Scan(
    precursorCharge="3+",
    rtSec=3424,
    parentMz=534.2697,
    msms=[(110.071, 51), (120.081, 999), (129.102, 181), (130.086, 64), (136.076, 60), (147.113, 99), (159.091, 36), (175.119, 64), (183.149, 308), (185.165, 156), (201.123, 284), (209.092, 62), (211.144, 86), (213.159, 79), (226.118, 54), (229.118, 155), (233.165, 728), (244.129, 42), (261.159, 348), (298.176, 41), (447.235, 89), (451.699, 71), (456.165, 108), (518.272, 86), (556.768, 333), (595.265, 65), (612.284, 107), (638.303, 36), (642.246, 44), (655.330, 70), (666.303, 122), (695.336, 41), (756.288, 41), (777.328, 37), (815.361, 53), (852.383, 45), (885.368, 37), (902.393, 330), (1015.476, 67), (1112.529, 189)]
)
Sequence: FLVEPISC[+57.0215]HAWNK
Confidence in the match: 0.99
Competing matches: nothing close
Monoisotopic mass: 1599.7868 Da
Intensity explained: 92%
Cleavages seen: 9 of 12
Source protein: Actin-related protein 2/3 complex subunit 1B (ARPC1B, O15143)
Organism: Homo sapiens
Precursor neutral mass: 1599.787 Da
Order taken from the database: F1-L2, V3-E4, W11-N12
Fragment ions: 147.113 y1+, 447.235 y3+, 518.272 y4+, 655.330 y5+, 815.361 y6+, 902.393 y7+, 451.699 y7++, 1015.476 y8+, 1112.529 y9+, 556.768 y9++, 261.159 b2+, 129.102 y1-H2O+, 130.086 y1-NH3+, 244.129 y2-NH3+, 638.303 y5-NH3+, 885.368 y7-NH3+, 612.284 y10-H2O++, 233.165 a2+, 183.149 internal-PI-CO, 185.165 internal-LV-CO, 201.123 internal-IS, 211.144 internal-PI, 213.159 internal-LV, 229.118 internal-VE, 298.176 internal-PIS, 456.165 internal-SC[+57.0215]HA, 595.265 internal-PISC[+57.0215]H, 666.303 internal-PISC[+57.0215]HA, 110.071 immonium H, 120.081 immonium F, 159.091 immonium W

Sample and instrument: Species sampled: Homo sapiens. The sample: clinical group: histologically normal; time: adult; material: B cells; extract: basic reversed-phase peptide fractionation; method: basic reversed-phase fractionation, LTQ Orbitrap Elite; fraction: 03. The data were collected using HCD fragmentation.